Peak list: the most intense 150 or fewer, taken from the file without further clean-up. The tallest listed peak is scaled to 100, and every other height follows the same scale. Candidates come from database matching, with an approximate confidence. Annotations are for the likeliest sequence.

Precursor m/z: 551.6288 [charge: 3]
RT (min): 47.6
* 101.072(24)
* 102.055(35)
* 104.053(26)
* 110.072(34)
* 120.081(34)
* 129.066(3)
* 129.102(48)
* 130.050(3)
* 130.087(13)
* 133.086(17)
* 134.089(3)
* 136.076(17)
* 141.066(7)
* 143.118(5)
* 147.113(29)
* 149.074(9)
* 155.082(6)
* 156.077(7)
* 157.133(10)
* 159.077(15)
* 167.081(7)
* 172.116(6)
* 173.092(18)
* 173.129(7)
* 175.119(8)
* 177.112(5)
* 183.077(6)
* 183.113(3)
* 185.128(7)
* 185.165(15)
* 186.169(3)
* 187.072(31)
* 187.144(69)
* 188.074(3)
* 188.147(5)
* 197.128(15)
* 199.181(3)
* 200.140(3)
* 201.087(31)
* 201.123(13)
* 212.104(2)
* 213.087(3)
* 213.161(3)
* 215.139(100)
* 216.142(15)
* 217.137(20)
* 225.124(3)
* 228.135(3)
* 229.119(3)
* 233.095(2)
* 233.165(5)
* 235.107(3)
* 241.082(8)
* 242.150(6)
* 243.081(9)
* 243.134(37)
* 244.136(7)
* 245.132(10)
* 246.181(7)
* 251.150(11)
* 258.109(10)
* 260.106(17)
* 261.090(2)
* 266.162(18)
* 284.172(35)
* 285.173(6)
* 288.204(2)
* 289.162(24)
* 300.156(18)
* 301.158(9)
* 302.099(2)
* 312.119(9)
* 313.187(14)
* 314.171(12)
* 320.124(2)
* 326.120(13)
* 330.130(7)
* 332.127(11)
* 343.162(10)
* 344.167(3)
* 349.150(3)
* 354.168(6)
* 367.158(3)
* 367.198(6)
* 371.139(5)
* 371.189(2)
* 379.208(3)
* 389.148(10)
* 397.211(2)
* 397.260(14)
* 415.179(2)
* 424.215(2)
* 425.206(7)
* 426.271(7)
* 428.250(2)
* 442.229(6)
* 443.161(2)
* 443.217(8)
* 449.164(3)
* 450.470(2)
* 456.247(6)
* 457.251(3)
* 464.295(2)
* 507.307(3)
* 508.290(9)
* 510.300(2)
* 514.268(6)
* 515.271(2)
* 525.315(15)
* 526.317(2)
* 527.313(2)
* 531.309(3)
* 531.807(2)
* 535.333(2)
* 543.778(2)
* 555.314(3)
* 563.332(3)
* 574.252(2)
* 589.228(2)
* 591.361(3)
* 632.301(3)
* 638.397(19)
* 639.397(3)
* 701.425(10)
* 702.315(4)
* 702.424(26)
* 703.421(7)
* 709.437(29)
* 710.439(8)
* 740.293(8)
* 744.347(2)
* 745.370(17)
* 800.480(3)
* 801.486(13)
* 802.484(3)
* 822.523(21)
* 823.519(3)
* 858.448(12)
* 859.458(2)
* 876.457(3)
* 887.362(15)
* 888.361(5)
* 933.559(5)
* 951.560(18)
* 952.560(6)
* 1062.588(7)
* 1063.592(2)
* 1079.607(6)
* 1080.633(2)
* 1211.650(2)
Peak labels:
mz,ion
147.113,y1
284.172,y2
397.260,y3
525.315,y4
638.397,y5
709.437,y6
822.523,y7
951.560,y8
1079.607,y9
243.134,b2
314.171,b3
443.217,b4
574.252,b5
702.315,b6
129.102,y1-H2O
130.087,y1-NH3
266.162,y2-H2O
507.307,y4-H2O
508.290,y4-NH3
933.559,y8-H2O
1062.588,y9-NH3
531.309,y9-H2O 2+
225.124,b2-H2O
425.206,b4-H2O
745.370,b13-NH3 2+
215.139,a2
312.119,int(EAE-H2O)
313.187,int(AIQ)
330.130,int(EAE)
332.127,int(AEM)
371.139,int(EMQ-H2O)
379.208,int(QLH)
389.148,int(EMQ)
426.271,int(LAIQ)
442.229,int(QELA)
101.072,imm Q
102.055,imm E
104.053,imm M
110.072,imm H
216.142,a2 iso1
244.136,b2 iso1
285.173,y2 iso1
526.317,y4 iso1
531.807,y9-H2O 2+ iso1
639.397,y5 iso1
710.439,y6 iso1
952.560,y8 iso1
1063.592,y9-NH3 iso1
Sequence: LEAEMQELAIQLHK
Confidence: very high
Molecular formula: C72H121N19O23S | Calculated mass: 1651.8603 Da | Precursor error: +2.6 ppm | Explained intensity: 48% | Bond coverage: 12 of 13 | Protein: Ankyrin repeat and SAM domain-containing protein 3 (ANKS3, Q6ZW76) | Species: Homo sapiens | Observed mass: 1651.865 Da

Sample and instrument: Taxon: Homo sapiens. The sample: material: cells; health: clear cell renal cell carcinoma; treatment: anti-HIF2A pull-down. The proteins underwent trypsin digestion. The instrument in this experiment was Q Exactive; ions were fragmented by HCD.